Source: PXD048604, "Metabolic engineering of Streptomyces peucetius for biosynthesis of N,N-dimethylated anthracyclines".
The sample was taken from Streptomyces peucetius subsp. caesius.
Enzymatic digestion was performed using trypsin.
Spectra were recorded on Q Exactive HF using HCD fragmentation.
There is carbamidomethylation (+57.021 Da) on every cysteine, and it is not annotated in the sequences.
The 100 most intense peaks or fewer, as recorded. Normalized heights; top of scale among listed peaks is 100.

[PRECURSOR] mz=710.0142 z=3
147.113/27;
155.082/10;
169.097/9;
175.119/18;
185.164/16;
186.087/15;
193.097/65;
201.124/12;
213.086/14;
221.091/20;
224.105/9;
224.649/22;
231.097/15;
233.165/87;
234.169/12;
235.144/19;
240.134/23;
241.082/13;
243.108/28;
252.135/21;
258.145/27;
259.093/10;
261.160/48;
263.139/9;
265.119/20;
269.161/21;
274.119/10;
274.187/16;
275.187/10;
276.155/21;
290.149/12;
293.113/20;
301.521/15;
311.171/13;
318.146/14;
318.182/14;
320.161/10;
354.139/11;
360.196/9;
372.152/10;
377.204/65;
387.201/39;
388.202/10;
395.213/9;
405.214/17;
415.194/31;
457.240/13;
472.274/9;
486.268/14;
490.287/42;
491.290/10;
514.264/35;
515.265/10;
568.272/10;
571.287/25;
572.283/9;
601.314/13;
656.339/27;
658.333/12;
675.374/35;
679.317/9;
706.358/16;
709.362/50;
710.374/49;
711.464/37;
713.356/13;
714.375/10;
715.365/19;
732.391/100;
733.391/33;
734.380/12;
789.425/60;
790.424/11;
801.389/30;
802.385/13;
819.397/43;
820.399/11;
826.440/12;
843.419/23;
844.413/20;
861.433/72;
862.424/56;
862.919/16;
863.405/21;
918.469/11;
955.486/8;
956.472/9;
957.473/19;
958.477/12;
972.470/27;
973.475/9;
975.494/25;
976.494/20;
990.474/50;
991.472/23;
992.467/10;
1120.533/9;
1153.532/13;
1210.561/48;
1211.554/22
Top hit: LFGSPPGYVGYEEGGQLTEK
Certainty: near certain
Molecular formula: C97H142N22O32 | Monoisotopic mass: 2127.0161 Da | Share of listed intensity explained: 68% | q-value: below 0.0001
Assignments:
  147.11 y1
  155.08 int. PG
  186.09 int. GQ
  193.10 int. GY-CO
  213.09 int. TE-H2O
  221.09 int. GY
  231.10 int. TE
  233.17 a2
  234.17 a2 13C
  235.14 int. YV-CO
  241.08 int. EE-H2O
  243.11 int. GGQ
  252.14 int. PPG
  258.15 y2-H2O
  259.09 int. EE
  261.16 b2
  263.14 int. YV
  265.12 int. YE-CO
  276.16 y2
  293.11 int. YE
  318.15 int. PGY
  318.18 b3
  320.16 int. GYV
  372.15 int. EGGQ
  377.20 y3
  387.20 b4-H2O
  388.20 b4-H2O 13C
  405.21 b4
  472.27 y4-H2O
  490.29 y4
  491.29 y4 13C
  514.26 int. PPGYV
  515.27 int. PPGYV 13C
  568.27 y10-H2O²⁺
  571.29 int. PPGYVG
  601.31 y5-NH3
  656.34 b7
  675.37 y6
  714.38 y7-H2O
  715.37 y7-NH3
  732.39 y7
  733.39 y7 13C
  801.39 b8-H2O
  802.39 b8-H2O 13C
  819.40 b8
  820.40 b8 13C
  843.42 y8-H2O
  861.43 y8
  918.47 b9
  957.47 b10-H2O
  958.48 b10-H2O 13C
  972.47 y9-H2O
  973.48 y9-H2O 13C
  975.49 b10
  976.49 b10 13C
  990.47 y9
  991.47 y9 13C
  992.47 y9 13C2
  1153.53 y10
  1210.56 y11
  1211.55 y11 13C